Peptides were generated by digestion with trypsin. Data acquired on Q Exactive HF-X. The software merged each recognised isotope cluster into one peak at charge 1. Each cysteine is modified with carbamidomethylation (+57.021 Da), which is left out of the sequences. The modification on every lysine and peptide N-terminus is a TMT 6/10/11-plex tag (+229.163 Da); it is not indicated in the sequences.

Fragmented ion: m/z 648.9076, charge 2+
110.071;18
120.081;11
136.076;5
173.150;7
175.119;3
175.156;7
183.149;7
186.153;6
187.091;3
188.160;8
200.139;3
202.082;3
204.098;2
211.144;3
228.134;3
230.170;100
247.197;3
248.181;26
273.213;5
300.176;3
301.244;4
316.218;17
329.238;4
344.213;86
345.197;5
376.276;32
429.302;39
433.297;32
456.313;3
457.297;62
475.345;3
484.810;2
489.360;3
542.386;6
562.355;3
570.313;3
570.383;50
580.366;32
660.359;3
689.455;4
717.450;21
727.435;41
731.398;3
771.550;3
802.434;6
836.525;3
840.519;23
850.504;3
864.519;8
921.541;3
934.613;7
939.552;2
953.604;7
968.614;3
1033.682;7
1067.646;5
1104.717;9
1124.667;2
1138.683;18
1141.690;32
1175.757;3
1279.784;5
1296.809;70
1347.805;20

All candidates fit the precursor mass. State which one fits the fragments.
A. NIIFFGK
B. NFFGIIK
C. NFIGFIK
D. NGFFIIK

Answer A: NIIFFGK. Matched b and y ions by option: 12 for A, 5 for B, 5 for C and 5 for D.

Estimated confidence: 99%
Assignments:
m/z 230.17: tag ion
m/z 344.21: b1
m/z 1296.81: precursor
m/z 457.30: b2
m/z 570.38: b3
m/z 727.44: y4
m/z 429.30: a2
m/z 376.28: y1
m/z 433.30: y2
m/z 580.37: y3
m/z 840.52: y5
m/z 717.45: b4
m/z 316.22: a1
m/z 120.08: immonium F
m/z 864.52: b5
m/z 953.60: y6
m/z 542.39: a3
m/z 689.46: a4
m/z 921.54: b6
m/z 562.36: y3-H2O
m/z 836.53: a5